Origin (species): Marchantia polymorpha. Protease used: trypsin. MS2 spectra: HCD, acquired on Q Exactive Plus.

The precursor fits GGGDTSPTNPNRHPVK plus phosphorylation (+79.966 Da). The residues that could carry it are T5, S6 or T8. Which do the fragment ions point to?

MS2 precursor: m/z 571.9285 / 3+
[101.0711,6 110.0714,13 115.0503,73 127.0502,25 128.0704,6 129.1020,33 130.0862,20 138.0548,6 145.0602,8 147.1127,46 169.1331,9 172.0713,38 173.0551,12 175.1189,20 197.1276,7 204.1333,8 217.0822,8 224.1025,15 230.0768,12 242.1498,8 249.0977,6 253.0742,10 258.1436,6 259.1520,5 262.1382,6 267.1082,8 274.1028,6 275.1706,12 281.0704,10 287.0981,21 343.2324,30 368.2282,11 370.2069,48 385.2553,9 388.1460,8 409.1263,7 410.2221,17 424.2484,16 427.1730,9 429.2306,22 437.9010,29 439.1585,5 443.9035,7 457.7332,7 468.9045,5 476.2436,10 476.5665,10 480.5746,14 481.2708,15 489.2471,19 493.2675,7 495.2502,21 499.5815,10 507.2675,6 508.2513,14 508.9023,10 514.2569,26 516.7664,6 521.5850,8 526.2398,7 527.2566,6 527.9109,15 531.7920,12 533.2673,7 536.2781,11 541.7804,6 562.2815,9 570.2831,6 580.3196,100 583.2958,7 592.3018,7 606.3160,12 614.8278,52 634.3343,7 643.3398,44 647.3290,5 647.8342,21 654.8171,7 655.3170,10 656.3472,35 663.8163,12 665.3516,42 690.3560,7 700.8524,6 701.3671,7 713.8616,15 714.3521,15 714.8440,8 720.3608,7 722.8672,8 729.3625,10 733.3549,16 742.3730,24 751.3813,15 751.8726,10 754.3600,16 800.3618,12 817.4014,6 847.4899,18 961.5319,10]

Ion(s) b5+ at 388.1460 and y11++ at 663.8163: match for S6, no match for T5. Judged by y9++ at 531.7920 and y10++ at 580.3196, the fit is to S6 and not to T8. The modification lies on S6, hence GGGDTS[Phospho]PTNPNRHPVK.

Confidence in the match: 99%
Fragment annotation:
imm(H) 110.0714
b2+ 115.0503
y1-H2O+ 129.1020
y1-NH3+ 130.0862
y1+ 147.1127
b3+ 172.0713
int. GGD 230.0768
int. GDT 274.1028
b4+ 287.0981
y3+ 343.2324
b5+ 388.1460
y7++ 424.2484
y8++ 481.2708
y9++ 531.7920
y10++ 580.3196
y11-H3PO4++ 614.8278
y11-H2O++ 654.8171
y11-H2O++ 13C 655.3170
y11++ 663.8163
y12-H3PO4++ 665.3516
y13-H3PO4++ 722.8672
y14-H3PO4++ 751.3813
y14++ 800.3618
y7+ 847.4899
y8+ 961.5319